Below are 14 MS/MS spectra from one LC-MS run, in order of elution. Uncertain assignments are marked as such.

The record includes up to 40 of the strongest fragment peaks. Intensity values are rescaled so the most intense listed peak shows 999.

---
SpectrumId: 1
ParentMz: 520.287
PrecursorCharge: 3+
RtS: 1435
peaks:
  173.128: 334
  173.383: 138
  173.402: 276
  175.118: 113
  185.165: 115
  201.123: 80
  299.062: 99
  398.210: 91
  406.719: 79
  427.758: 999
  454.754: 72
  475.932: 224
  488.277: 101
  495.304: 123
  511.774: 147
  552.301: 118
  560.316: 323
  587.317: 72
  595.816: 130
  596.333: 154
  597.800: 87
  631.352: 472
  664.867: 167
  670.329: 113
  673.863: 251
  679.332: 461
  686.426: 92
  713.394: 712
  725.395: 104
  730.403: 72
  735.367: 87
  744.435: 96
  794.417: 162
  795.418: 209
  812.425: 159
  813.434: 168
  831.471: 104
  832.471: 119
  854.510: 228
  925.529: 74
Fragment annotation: 175.12 [y1], 560.32 [y5], 631.35 [y6], 744.44 [y7], 831.47 [y8], 495.30 [b5], 725.40 [b7], 812.43 [b8], 406.72 [b8 2+], 794.42 [b8-H2O], 795.42 [b8-H2O M+1], 813.43 [b8 M+1], 832.47 [y8 M+1]
Proposed sequence: RVPAATESLASQVAR with an M+3 precursor (fairly high, 85%)

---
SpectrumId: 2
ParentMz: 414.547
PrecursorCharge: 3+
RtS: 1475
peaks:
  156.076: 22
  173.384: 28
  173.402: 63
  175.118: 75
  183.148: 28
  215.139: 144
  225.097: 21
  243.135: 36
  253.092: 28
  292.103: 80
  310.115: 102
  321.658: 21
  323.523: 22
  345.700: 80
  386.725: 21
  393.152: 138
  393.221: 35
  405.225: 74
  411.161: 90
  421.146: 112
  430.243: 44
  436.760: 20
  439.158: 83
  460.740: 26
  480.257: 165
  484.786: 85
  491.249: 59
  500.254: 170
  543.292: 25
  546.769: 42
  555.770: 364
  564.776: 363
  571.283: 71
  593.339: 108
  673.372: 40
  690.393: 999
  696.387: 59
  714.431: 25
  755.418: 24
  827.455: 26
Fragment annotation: 175.12 [y1], 393.22 [y3], 480.26 [y4], 593.34 [y5], 690.39 [y6], 345.70 [y6 2+], 827.46 [y7], 500.25 [y9 2+], 564.78 [y10 2+], 243.14 [b2], 673.37 [y6-NH3], 405.23 [y7-H2O 2+], 491.25 [y9-H2O 2+], 555.77 [y10-H2O 2+], 215.14 [a2], 225.10 [DH-CO internal], 253.09 [DH internal], 310.12 [GDH internal], 439.16 [EGDH internal]
Proposed sequence: IEGDHPLSFAR (high, 99%)

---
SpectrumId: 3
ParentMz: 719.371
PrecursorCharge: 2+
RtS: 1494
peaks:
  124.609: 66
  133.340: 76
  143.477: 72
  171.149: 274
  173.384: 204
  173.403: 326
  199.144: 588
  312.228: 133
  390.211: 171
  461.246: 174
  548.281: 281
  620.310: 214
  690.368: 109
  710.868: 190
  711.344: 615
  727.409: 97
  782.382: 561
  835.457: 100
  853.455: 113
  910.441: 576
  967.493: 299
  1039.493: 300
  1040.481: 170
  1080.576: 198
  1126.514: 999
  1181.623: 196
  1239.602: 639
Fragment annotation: 390.21 [y4], 461.25 [y5], 548.28 [y6], 711.34 [y7], 782.38 [y8], 910.44 [y9], 1039.49 [y10], 1126.51 [y11], 1239.60 [y12], 620.31 [y12 2+], 199.14 [b2], 312.23 [b3], 727.41 [b7], 171.15 [a2], 710.87 [precursor-NH3 2+]
Proposed sequence: VVLSEQAYSAGTGR (high, 99%)

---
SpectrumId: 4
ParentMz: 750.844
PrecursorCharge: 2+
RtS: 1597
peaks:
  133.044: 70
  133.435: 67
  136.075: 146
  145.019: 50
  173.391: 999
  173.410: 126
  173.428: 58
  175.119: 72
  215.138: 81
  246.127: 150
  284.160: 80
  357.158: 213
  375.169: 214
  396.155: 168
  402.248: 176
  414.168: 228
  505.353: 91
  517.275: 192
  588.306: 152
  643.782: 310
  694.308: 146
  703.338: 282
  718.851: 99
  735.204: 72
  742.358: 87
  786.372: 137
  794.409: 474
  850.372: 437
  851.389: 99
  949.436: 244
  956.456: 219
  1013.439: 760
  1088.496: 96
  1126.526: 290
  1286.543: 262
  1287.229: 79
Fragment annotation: 175.12 [y1], 402.25 [y4], 517.28 [y5], 588.31 [y6], 703.34 [y7], 850.37 [y8], 1013.44 [y9], 1126.53 [y10], 1286.54 [y11], 643.78 [y11 2+], 694.31 [y12 2+], 215.14 [b2], 375.17 [b3], 786.37 [y8-CH4SO], 949.44 [y9-CH4SO], 357.16 [b3-H2O], 718.85 [precursor-CH4SO 2+], 133.04 [C(cam) immonium], 136.08 [Y immonium]
Proposed sequence: ITC(+57.02)LYM(+15.99)DAN(+0.98)GAVR (high, 99%)

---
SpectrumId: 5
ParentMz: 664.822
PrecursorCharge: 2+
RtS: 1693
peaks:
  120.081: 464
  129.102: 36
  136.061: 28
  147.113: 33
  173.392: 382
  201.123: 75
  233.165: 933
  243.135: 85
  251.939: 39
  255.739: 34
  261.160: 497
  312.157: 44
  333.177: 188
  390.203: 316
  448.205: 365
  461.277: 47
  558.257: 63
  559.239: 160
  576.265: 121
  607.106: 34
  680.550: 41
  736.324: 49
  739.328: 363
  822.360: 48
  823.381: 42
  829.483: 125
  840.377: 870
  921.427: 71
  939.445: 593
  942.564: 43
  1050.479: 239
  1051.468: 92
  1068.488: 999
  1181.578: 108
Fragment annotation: 147.11 [y1], 333.18 [y3], 448.21 [y4], 576.27 [y5], 739.33 [y6], 840.38 [y7], 939.45 [y8], 1068.49 [y9], 1181.58 [y10], 261.16 [b2], 390.20 [b3], 129.10 [y1-H2O], 558.26 [y5-H2O], 559.24 [y5-NH3], 822.36 [y7-H2O], 921.43 [y8-H2O], 1050.48 [y9-H2O], 1051.47 [y9-NH3], 233.17 [a2], 201.12 [VT internal], 243.14 [LE internal], 120.08 [F immonium]
Proposed sequence: FLEVTYQN(+0.98)GEK (high, 99%)

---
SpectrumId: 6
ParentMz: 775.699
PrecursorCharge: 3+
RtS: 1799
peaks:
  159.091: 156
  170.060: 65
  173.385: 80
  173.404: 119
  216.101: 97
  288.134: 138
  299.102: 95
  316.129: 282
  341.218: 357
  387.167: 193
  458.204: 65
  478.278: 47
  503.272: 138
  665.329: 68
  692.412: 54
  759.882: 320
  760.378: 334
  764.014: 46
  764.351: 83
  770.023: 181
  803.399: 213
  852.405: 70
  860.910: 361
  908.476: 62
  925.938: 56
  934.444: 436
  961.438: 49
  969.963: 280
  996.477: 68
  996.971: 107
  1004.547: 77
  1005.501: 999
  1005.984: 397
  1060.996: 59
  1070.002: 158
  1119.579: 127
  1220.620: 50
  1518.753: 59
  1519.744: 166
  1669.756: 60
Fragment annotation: 341.22 [y3], 478.28 [y4], 692.41 [y6], 908.48 [y8], 503.27 [y9 2+], 1119.58 [y10], 1220.62 [y11], 1518.75 [y14], 759.88 [y14 2+], 803.40 [y15 2+], 860.91 [y16 2+], 934.44 [y17 2+], 969.96 [y18 2+], 1070.00 [y20 2+], 316.13 [b2], 387.17 [b3], 458.20 [b4], 852.41 [y16-NH3 2+], 925.94 [y17-NH3 2+], 996.48 [y19-H2O 2+], 996.97 [y19-NH3 2+], 1061.00 [y20-H2O 2+], 288.13 [a2], 770.02 [precursor-NH3 3+], 665.33 [PSQ(+0.98)LTH internal], 159.09 [W immonium], 760.38 [y14 2+ M+1]
Proposed sequence: WEAAFN(+0.98)SPNSTNPSQ(+0.98)LTHPPK (fairly high, 85%) or WEAAFN(+0.98)SPNSTN(+0.98)PSQLTHPPK (very low, 5%)

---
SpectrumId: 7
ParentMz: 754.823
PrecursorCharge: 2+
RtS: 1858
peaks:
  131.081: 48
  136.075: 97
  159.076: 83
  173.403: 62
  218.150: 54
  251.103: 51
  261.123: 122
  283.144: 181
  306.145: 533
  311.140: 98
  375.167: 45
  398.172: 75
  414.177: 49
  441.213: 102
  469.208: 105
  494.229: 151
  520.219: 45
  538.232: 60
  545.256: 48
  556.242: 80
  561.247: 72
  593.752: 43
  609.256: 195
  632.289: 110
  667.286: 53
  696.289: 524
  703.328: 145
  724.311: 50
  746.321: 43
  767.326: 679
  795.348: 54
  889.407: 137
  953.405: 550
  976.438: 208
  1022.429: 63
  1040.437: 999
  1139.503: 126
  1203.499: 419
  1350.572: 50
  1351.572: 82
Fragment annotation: 218.15 [y2], 494.23 [y4], 609.26 [y5], 696.29 [y6], 767.33 [y7], 953.41 [y8], 1040.44 [y9], 1203.50 [y10], 1350.57 [y11], 159.08 [b2], 306.15 [b3], 469.21 [b4], 556.24 [b5], 545.26 [y5-CH4SO], 632.29 [y6-CH4SO], 703.33 [y7-CH4SO], 889.41 [y8-CH4SO], 976.44 [y9-CH4SO], 1022.43 [y9-H2O], 1139.50 [y10-CH4SO], 538.23 [b5-H2O], 724.31 [b6-H2O], 795.35 [b7-H2O], 131.08 [a2], 441.21 [a4], 251.10 [YS internal], 283.14 [FY-CO internal], 311.14 [FY internal], 398.17 [FYS internal], 136.08 [Y immonium], 1351.57 [y11 M+1]
Proposed sequence: SAFYSWASN(+0.98)M(+15.99)EAK (high, 99%)

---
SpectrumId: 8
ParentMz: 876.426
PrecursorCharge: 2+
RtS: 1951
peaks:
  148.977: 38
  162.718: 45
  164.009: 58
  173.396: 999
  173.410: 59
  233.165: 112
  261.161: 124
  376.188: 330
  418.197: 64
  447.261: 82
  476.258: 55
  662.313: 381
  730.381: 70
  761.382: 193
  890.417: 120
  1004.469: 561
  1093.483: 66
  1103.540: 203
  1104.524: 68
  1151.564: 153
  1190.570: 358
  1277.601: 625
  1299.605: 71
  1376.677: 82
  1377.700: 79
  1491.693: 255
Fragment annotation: 662.31 [y6], 761.38 [y7], 890.42 [y8], 1004.47 [y9], 1103.54 [y10], 1190.57 [y11], 1277.60 [y12], 1376.68 [y13], 1491.69 [y14], 261.16 [b2], 376.19 [b3], 730.38 [b7-H2O], 233.17 [a2]
Proposed sequence: IFDVSSVNQ(+0.98)VGSDQ(+0.98)VR (fairly high, 95%)

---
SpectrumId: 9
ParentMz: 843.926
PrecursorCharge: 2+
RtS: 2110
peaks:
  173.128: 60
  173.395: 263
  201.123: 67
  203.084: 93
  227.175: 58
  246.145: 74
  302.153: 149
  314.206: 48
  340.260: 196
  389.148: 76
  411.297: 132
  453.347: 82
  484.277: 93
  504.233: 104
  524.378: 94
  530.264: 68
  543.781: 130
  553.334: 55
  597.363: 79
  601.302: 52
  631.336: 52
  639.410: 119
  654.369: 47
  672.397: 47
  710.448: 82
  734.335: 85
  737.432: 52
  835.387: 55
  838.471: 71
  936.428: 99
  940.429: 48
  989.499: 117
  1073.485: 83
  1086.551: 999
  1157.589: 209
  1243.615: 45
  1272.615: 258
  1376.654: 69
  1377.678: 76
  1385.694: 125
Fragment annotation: 989.50 [y9], 1086.55 [y10], 543.78 [y10 2+], 1157.59 [y11], 1272.62 [y12], 1385.69 [y13], 203.08 [b2], 302.15 [b3], 530.26 [b5], 601.30 [b6]
Proposed sequence: MAVLDAPPGMSVQ(+0.98)Q(+0.98)IK (medium, 80%)

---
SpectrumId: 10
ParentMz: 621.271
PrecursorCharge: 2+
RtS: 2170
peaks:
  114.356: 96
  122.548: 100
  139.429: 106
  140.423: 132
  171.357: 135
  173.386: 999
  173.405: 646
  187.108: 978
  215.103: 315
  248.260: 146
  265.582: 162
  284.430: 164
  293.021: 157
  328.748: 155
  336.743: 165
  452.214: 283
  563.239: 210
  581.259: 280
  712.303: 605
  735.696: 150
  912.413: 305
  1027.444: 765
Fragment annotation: 452.21 [y3], 581.26 [y4], 712.30 [y5], 912.41 [y7], 1027.44 [y8], 215.10 [b2], 563.24 [y4-H2O], 187.11 [a2]
Proposed sequence: DVDSLMESW(+31.99)K (fairly high, 90%)

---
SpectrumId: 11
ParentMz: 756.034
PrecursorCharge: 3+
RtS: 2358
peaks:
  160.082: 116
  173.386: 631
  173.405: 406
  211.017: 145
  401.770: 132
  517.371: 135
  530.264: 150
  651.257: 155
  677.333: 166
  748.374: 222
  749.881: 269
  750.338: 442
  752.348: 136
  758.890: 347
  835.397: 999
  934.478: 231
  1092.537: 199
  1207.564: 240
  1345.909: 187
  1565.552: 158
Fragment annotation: 677.33 [y5], 748.37 [y6], 835.40 [y7], 934.48 [y8], 1092.54 [y10], 1207.56 [y11], 758.89 [y14 2+], 651.26 [b6], 750.34 [b7], 530.26 [y4-H2O], 749.88 [y14-H2O 2+]
Proposed sequence: TGESFEVPIVDGTVSAQ(+0.98)QWSK (low, 55%) or TGESFEVPIVDGTVSAQQ(+0.98)WSK (very low, 35%)

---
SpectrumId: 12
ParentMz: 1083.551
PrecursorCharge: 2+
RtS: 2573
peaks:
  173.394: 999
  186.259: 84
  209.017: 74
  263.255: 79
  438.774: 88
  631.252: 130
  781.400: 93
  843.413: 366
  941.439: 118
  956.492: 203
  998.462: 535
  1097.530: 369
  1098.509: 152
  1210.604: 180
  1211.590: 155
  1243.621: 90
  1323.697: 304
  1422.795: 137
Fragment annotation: 941.44 [y9], 998.46 [y10], 1097.53 [y11], 1210.60 [y12], 1323.70 [y13], 631.25 [b6], 843.41 [b8], 956.49 [b9]
Proposed sequence: DIEASDLVLIVGSNTAESHPV (fairly high, 90%)

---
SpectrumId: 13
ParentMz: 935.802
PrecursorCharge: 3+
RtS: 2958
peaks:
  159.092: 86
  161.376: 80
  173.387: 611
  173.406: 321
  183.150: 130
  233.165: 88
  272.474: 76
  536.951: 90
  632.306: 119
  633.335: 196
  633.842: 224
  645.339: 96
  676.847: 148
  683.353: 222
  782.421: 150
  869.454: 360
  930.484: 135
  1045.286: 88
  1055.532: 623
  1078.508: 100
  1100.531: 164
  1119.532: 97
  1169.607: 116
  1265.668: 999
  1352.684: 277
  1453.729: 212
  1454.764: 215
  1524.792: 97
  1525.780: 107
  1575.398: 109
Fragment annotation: 683.35 [y6], 782.42 [y7], 869.45 [y8], 1055.53 [y9], 1265.67 [y11], 633.34 [y11 2+], 1352.68 [y12], 676.85 [y12 2+], 1453.73 [y13], 1524.79 [y14], 645.34 [b6], 930.48 [b9], 1100.53 [b11-H2O], 233.17 [a2], 159.09 [W immonium], 633.84 [y11 2+ M+1]
Proposed sequence: FLNAQAGDLSTYATSPIWSVVD(-18.01)GPWK (very low, 35%)

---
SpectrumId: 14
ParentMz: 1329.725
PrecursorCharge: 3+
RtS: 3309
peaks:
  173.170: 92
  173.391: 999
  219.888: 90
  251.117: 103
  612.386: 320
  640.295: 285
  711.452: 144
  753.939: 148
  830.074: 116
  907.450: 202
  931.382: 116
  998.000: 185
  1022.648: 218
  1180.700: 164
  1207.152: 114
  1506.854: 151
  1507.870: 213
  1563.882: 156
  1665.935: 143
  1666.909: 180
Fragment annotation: 612.39 [y5], 711.45 [y6], 1022.65 [y9], 1180.70 [y11], 1506.85 [y15], 753.94 [y15 2+], 1563.88 [y16], 640.30 [b7], 907.45 [b10], 1507.87 [y15 M+1]
Proposed sequence: GDPADALPAVQQM(+15.99)LATTSNLVLVTGPGTASAPTIVPILNR with an M+1 precursor (low, 55%)

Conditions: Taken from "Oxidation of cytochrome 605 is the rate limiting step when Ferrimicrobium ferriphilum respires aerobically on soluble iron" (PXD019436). The sample derives from Ferrimicrobium acidiphilum DSM 19497. Conditions of this sample: run type: fraction series; strain: DSM 19497; material: cells; fraction: basic reverse phase fraction 08. Proteins were cut into peptides with trypsin. These are HCD spectra acquired on Orbitrap Fusion.